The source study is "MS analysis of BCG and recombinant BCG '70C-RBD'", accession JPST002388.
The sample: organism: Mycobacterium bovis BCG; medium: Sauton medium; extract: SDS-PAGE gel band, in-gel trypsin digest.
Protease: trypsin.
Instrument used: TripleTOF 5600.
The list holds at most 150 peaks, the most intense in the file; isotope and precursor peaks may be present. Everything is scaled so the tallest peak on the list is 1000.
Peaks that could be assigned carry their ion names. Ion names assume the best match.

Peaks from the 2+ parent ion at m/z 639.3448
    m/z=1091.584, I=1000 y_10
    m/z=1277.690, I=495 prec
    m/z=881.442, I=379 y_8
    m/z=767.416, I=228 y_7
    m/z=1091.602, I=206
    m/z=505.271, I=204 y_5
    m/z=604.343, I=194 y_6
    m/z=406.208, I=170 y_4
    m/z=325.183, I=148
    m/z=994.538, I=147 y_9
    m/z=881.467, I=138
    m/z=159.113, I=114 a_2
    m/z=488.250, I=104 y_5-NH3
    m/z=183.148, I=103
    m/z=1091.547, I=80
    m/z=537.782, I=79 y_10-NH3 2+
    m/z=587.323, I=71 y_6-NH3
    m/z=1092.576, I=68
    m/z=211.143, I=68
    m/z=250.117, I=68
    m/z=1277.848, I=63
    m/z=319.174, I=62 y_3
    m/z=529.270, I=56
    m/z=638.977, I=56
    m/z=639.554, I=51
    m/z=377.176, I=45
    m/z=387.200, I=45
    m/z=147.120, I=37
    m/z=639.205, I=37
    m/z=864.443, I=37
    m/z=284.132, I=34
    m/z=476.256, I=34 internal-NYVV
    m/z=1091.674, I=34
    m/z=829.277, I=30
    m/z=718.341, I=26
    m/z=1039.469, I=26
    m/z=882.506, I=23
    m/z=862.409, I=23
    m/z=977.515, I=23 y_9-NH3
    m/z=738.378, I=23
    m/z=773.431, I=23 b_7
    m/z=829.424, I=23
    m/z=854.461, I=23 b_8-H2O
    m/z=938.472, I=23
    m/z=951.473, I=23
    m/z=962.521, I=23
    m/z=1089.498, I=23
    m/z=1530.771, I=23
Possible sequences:
- SVPINYVVSSGR [0.99]
PTMs: none
Chemical formula: C56H92N16O18
Monoisotopic mass: 1276.6776 Da
Precursor error: -2.0 ppm
Backbone bonds with an ion: 8 of 11
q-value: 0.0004